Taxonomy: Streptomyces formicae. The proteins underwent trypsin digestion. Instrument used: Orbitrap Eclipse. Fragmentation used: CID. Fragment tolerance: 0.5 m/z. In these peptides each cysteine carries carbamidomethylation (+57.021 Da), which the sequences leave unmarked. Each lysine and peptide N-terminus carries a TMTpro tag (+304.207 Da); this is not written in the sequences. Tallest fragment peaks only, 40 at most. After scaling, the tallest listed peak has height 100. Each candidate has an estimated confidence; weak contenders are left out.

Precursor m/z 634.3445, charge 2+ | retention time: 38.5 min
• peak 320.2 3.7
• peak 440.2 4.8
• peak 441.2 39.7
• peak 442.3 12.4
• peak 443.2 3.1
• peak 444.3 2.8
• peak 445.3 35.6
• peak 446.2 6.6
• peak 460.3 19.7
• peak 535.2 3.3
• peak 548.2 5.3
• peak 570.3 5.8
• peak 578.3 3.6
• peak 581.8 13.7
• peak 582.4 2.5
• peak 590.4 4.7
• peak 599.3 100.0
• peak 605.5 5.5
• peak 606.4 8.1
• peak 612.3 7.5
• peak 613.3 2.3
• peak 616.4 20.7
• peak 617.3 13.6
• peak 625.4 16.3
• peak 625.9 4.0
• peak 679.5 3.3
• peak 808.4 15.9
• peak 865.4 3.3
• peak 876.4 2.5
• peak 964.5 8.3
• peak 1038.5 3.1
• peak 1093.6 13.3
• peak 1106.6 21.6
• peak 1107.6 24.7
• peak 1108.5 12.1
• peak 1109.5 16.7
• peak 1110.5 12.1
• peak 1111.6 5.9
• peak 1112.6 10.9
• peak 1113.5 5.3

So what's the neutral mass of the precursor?
Using (m/z − 1.00728) × 2, the mass is 1266.674 Da.

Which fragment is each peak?
y4 at 460.3, y8 at 876.4, b3 at 578.3, b4 at 679.5, b5 at 808.4, b6 at 865.4, b7 at 964.5, b8 at 1093.6, parent-H2O^2+ at 625.4

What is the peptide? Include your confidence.
SSVTEGVER (confidence 0.99)

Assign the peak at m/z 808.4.
At m/z 808.4 the ion is b5, which denotes the first 5 residues (SSVTE), charge 1+.

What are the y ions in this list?
y4 and y8.

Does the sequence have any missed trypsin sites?
Count: 0.

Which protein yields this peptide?
Desferrioxamine E biosynthesis protein DesA, Siderophore biosynthesis L-2,4-diaminobutyrate decarboxylase (KY5_2921, A0A291Q8B0), residues 16 to 24.